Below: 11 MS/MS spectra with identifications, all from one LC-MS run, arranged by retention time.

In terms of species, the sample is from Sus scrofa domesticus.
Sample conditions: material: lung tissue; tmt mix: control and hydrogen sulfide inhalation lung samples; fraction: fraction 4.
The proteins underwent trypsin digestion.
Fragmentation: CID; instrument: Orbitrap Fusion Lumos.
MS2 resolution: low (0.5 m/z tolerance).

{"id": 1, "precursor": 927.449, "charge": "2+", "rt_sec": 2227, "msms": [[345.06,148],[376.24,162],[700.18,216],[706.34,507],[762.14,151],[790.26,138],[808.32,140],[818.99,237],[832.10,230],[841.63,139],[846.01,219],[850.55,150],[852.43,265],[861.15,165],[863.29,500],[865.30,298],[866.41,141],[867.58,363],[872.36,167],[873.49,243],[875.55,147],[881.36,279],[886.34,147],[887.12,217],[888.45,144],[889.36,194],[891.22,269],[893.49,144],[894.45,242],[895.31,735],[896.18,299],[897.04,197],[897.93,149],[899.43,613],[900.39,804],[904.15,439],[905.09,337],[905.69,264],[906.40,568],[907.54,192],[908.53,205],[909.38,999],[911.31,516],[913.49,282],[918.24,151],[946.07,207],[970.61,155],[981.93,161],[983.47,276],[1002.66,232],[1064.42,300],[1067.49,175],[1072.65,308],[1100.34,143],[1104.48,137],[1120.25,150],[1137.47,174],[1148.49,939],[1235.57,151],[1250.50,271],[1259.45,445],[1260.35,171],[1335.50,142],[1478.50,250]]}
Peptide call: [TMT6plex]-DSTAWNEDSGGEK[TMT6plex]
Reliability: 0.99
Next best: nothing close
Assignments: 345.06 [b1], 376.24 [y1], 706.34 [y5], 790.26 [b5], 886.34 [b6-H2O], 918.24 [precursor-H2O^2+], 1064.42 [y8], 1148.49 [b8], 1235.57 [b9], 1250.50 [y9], 1478.50 [b12]

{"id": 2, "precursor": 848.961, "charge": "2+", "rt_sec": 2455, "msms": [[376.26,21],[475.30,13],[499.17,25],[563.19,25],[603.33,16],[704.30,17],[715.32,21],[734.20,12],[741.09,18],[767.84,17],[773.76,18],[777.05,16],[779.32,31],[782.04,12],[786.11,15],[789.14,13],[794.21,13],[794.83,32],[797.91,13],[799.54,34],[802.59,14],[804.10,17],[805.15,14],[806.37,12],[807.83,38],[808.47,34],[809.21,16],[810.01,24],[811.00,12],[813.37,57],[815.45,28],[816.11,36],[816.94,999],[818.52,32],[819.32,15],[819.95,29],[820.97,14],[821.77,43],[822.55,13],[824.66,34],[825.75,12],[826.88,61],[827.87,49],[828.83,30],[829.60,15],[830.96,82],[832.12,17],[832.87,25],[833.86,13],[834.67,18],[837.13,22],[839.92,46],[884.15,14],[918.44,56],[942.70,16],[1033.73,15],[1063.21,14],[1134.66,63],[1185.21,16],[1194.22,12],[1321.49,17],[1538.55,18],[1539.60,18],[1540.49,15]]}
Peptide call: [TMT6plex]-AM[Oxidation]DTDTLTQVK[TMT6plex]
Reliability: 0.90
Next best: nothing close
Assignments: 376.26 [y1], 563.19 [b3], 779.32 [b5], 799.54 [y5-H2O], 839.92 [precursor-H2O^2+], 918.44 [y6], 1134.66 [y8]

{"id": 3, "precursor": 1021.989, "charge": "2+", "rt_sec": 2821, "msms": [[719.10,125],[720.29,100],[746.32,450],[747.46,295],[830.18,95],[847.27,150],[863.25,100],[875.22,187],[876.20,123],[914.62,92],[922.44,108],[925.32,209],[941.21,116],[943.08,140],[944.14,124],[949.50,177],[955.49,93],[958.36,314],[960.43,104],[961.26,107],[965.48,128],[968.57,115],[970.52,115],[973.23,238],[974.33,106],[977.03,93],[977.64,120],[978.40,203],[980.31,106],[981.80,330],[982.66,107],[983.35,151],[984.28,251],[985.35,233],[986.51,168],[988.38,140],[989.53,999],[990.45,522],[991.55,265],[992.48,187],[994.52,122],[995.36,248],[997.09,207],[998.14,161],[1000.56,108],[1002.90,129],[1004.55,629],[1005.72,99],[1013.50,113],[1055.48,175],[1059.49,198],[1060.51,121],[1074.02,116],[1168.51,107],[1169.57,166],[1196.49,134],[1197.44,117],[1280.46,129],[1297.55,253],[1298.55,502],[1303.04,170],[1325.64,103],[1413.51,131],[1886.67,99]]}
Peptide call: [TMT6plex]-SWQDELAHQAEEGSAR
Reliability: 0.90
Next best: nothing close
Assignments: 746.32 [b4], 847.27 [y8 or a5], 875.22 [b5], 876.20 [b5 M+1], 960.43 [a6], 970.52 [b6-H2O], 984.28 [y9], 988.38 [b6], 1055.48 [y10], 1059.49 [b7], 1060.51 [b7 M+1], 1168.51 [y11], 1196.49 [b8], 1197.44 [b8 M+1], 1297.55 [y12]

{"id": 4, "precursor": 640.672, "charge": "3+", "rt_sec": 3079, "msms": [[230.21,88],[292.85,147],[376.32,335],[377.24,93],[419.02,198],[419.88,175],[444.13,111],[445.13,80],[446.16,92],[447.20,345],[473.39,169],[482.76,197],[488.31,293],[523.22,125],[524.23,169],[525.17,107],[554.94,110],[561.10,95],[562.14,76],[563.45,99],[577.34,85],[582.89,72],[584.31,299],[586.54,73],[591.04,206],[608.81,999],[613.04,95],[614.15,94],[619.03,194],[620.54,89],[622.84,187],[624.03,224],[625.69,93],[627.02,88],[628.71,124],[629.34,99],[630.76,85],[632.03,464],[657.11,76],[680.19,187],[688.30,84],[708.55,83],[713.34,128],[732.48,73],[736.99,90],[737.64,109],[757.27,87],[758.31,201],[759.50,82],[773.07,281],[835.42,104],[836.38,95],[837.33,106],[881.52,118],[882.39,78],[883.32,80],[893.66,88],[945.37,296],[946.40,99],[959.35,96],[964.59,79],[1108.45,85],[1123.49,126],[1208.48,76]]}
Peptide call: [TMT6plex]-NVMNAADYVEHAK[TMT6plex]
Reliability: 0.99
Next best: nothing close
Assignments: 292.85 [y3^2+], 376.32 [y1], 377.24 [y1 M+1], 447.20 [y2], 473.39 [b7^2+], 488.31 [y6^2+], 554.94 [b8^2+], 584.31 [y3], 688.30 [b4], 713.34 [y4], 773.07 [b12^2+], 945.37 [b7], 946.40 [b7 M+1], 1108.45 [b8]

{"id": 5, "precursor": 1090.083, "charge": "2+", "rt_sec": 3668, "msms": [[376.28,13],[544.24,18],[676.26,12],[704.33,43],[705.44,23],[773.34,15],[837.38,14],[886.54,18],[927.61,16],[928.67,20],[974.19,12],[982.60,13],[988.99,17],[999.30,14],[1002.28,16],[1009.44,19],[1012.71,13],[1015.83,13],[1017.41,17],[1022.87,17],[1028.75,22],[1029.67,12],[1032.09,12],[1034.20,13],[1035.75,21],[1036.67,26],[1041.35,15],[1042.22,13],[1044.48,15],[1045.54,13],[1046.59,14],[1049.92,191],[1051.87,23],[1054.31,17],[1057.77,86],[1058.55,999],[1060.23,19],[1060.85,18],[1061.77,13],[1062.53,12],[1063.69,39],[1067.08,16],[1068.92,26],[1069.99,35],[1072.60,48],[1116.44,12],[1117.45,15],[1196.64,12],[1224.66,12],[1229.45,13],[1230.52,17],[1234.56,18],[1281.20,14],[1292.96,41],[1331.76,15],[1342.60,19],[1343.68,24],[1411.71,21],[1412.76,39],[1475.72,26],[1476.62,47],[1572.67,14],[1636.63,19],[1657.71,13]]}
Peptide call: [TMT6plex]-NSLC[Carbamidomethyl]PSGGNIISNLM[Oxidation]K[TMT6plex]
Reliability: 0.90
Next best: nothing close
Assignments: 704.33 [b4], 705.44 [b4 M+1], 1063.69 [y7], 1411.71 [b12-H2O], 1412.76 [b12-NH3], 1475.72 [y12]

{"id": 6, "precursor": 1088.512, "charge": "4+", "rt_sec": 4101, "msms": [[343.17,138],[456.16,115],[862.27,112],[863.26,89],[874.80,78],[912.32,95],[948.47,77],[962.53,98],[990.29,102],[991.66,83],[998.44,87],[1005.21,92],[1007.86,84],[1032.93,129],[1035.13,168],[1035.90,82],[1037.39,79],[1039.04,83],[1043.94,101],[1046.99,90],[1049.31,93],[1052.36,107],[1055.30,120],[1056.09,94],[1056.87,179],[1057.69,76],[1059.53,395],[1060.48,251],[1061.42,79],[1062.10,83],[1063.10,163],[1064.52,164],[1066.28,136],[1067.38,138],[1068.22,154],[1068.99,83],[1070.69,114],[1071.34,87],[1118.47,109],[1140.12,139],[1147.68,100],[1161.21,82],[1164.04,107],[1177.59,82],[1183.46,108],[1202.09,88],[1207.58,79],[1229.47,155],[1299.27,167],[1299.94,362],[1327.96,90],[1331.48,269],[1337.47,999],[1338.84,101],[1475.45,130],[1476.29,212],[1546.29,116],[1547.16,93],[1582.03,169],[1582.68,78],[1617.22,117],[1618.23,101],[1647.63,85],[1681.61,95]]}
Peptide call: [TMT6plex]-EPLDDLFPNDDDDPGQGIQQQHSSAAAAAQQGGYEIPAR
Reliability: 0.90
Next best: nothing close
Assignments: 343.17 [y3], 456.16 [y4 or b2], 862.27 [y8], 874.80 [y26^3+], 912.32 [b6], 990.29 [y9], 1059.53 [b7], 1060.48 [b7 M+1], 1118.47 [y10], 1161.21 [y23-H2O^2+], 1331.48 [y13], 1546.29 [b27^2+], 1582.03 [b28^2+], 1617.22 [b29^2+], 1647.63 [y17], 1681.61 [b30^2+]

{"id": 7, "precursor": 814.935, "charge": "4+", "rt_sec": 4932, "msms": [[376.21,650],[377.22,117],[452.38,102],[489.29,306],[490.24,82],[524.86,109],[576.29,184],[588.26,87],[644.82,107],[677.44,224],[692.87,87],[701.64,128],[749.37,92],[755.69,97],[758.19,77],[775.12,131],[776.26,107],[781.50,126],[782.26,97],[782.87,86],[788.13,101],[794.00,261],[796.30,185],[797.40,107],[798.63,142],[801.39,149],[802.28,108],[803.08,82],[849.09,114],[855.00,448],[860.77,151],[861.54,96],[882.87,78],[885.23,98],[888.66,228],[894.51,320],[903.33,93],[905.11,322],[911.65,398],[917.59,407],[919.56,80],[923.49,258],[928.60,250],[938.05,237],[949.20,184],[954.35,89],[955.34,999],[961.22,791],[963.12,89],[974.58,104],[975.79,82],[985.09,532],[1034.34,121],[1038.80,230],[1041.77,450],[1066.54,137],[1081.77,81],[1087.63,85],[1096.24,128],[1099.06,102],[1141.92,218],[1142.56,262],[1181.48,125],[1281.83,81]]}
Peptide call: [TMT6plex]-GLETTATYDPATEEFILNSPTVTSIK[TMT6plex]
Reliability: 0.99
Next best: nothing close
Assignments: 376.21 [y1], 377.22 [y1 M+1], 489.29 [y2], 490.24 [y2 M+1], 576.29 [y3], 677.44 [y4], 701.64 [y11^2+], 775.12 [y12^2+], 781.50 [b13-H2O^2+], 855.00 [b14^2+], 903.33 [b7], 919.56 [b15-H2O^2+], 928.60 [b15^2+], 954.35 [y15^2+], 974.58 [y7], 985.09 [b16^2+], 1038.80 [y17^2+], 1041.77 [b17^2+], 1066.54 [b8], 1096.24 [y18^2+], 1141.92 [b19^2+], 1181.48 [b9], 1281.83 [b22-H2O^2+]

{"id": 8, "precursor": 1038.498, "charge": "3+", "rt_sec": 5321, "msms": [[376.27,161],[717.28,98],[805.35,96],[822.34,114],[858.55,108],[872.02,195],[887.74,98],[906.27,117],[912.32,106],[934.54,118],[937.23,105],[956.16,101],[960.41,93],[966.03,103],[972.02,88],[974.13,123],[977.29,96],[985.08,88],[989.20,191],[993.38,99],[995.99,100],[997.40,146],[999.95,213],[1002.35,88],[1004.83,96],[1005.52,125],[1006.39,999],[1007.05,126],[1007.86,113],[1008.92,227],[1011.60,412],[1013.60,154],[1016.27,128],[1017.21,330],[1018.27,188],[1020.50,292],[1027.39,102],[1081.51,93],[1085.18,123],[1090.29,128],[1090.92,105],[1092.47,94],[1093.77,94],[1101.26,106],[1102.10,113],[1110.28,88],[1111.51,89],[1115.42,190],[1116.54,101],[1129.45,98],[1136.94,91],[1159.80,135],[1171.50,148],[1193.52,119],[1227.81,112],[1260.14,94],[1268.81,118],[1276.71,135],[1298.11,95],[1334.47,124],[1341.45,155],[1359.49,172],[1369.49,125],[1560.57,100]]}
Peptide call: [TMT6plex]-TFSGPVEDMFGYTVQQYENEEGK[TMT6plex]
Reliability: 0.90
Next best: nothing close
Assignments: 376.27 [y1], 805.35 [y5], 872.02 [b14-H2O^2+], 887.74 [y13^2+], 934.54 [y6], 1008.92 [b16^2+], 1081.51 [b17-H2O^2+], 1193.52 [b9], 1276.71 [b20^2+], 1341.45 [b21^2+], 1560.57 [b12]

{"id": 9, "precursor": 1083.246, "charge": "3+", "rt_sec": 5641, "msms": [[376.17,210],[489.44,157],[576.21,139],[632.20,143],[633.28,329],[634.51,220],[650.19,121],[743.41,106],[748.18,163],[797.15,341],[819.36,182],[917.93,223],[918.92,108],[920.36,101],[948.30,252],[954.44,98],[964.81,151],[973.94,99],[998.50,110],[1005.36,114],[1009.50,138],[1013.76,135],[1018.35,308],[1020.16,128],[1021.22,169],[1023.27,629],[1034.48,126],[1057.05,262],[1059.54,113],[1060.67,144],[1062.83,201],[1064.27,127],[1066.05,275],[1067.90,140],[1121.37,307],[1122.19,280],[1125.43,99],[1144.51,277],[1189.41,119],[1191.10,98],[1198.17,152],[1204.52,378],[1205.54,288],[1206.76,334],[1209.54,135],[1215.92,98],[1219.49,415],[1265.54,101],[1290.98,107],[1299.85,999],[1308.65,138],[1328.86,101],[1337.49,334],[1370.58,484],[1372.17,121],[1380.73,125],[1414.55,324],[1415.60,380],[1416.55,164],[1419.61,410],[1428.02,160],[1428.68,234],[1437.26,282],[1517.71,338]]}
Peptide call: [TMT6plex]-ELSALGSDTTPLPSWAALNSSTWGSLK[TMT6plex]
Reliability: 0.90
Next best: nothing close
Assignments: 376.17 [y1], 489.44 [y2], 576.21 [y3], 633.28 [y4], 743.41 [b5], 819.36 [y5], 917.93 [y15^2+], 920.36 [y6], 973.94 [y16^2+], 1121.37 [b20^2+], 1204.52 [b10], 1205.54 [b10 M+1], 1414.55 [b12]

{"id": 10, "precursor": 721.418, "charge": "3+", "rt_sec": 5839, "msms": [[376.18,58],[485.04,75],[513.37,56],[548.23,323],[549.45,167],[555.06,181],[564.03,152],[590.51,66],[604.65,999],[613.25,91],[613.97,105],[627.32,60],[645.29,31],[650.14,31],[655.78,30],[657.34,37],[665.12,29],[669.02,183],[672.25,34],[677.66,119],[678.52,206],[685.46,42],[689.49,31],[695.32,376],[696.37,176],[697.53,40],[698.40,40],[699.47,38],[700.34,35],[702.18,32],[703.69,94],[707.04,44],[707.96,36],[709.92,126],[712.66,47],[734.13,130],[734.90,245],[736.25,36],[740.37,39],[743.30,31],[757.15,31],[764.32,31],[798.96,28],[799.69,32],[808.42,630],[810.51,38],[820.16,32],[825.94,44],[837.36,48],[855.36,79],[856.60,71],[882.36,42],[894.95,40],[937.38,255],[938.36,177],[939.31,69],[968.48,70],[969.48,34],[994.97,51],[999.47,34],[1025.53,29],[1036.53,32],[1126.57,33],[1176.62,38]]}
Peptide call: [TMT6plex]-AVAGVIDLGTVEIFPIYR
Reliability: 0.99
Next best: nothing close
Assignments: 513.37 [b9^2+], 548.23 [y4], 564.03 [b10^2+], 604.65 [b11-H2O^2+], 613.25 [b11^2+], 627.32 [b5], 669.02 [b12-H2O^2+], 677.66 [b12^2+], 695.32 [y5], 696.37 [y5 M+1], 734.90 [b13^2+], 740.37 [b6], 808.42 [y6], 855.36 [b7], 937.38 [y7], 938.36 [y7 M+1], 968.48 [b8], 969.48 [b8 M+1], 1025.53 [b9], 1036.53 [y8], 1126.57 [b10]

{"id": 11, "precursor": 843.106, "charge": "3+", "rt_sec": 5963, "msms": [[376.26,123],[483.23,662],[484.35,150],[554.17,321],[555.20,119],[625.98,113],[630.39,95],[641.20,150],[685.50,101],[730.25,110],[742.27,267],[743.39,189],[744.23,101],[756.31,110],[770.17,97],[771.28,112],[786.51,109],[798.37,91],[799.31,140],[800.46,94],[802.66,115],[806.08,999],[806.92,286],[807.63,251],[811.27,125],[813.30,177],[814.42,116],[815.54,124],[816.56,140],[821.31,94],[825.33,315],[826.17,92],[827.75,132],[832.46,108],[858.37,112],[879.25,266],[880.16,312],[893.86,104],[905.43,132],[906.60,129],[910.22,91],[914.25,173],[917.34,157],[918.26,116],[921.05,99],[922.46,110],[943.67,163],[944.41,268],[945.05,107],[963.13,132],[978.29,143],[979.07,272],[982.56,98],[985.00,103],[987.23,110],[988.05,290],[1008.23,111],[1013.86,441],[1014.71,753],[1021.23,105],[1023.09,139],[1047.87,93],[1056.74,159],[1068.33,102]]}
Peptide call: [TMT6plex]-ALGSAIYYTVENVFESAPNPR
Reliability: 0.99
Next best: nothing close
Assignments: 483.23 [y4], 484.35 [y4 M+1], 554.17 [y5], 555.20 [y5 M+1], 630.39 [y11^2+], 641.20 [y6], 730.25 [y13^2+], 742.27 [b6], 756.31 [b12^2+], 806.08 [b13^2+], 905.43 [b7], 917.34 [y8], 918.26 [y8 M+1], 1013.86 [b17-H2O^2+], 1023.09 [b17^2+]